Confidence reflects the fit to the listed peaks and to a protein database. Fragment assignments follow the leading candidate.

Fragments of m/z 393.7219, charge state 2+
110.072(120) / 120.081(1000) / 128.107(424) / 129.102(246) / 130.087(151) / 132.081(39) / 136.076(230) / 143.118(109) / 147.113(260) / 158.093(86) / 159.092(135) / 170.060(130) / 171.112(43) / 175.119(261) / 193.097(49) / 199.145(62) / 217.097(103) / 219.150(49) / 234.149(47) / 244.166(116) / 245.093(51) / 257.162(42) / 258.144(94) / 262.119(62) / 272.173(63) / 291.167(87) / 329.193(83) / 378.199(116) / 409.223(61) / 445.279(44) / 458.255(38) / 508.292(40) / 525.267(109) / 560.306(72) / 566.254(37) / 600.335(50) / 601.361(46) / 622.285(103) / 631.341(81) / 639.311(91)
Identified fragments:
a1: 128.107
y1-H2O: 129.102
y1-NH3: 130.087
y1: 147.113
a2: 199.145
y2-H2O: 257.162
y2-NH3: 258.144
y4: 445.279
y5: 560.306
y6: 631.341
Proposed sequence: [Acetyl]-LADGLQK
Confidence: 90%
Modifications: acetylation on the N-terminus
Monoisotopic mass: 785.4283 Da
Bonds covered: 4 of 6
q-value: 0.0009
Measured neutral mass: 785.429 Da

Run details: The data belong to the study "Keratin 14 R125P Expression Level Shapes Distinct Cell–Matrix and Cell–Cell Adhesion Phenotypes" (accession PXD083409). The sample originates from Homo sapiens. Conditions of this sample: material: integrin adhesion complexes from keratinocytes; time: 72 h culture; extract: DTBP-crosslinked integrin adhesion complex isolation, in-gel trypsin digestion. Digestion: trypsin. Instrument | Q Exactive HF.